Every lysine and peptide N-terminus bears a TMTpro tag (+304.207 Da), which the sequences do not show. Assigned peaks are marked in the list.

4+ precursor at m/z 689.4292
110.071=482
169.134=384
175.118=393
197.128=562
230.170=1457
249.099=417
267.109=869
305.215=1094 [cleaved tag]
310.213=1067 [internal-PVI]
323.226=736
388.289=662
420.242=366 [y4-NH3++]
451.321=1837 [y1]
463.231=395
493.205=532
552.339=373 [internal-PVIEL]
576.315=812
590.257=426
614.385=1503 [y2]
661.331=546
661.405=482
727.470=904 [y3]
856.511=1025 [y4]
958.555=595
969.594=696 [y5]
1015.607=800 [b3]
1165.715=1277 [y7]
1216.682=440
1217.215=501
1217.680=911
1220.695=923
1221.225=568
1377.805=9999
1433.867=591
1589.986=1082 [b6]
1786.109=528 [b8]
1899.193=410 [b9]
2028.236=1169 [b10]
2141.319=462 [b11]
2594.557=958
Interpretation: YKDAAKPVIELYK (confidence 99%)
Theoretical neutral mass: 2753.6838 Da | Matched intensity: 37% | Cleavages seen: 7 of 12 | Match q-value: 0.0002 | Protein match: Adenylate kinase 4, mitochondrial (Ak4, Q9WUR9) | Location: 174-186 | Organism: Mus musculus | Precursor neutral mass: 2753.688 Da | Stretches of unproven order: Y1-D3, A4-K6, P7-V8

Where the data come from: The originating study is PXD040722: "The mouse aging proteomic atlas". Sample from Mus musculus. Recorded for this sample: strain: C57BL/6J; genotype: wild type; mixed in run: ages 6, 15, 24 and 30 months. The protease here was trypsin. The experiment used Orbitrap Fusion Lumos as its mass spectrometer.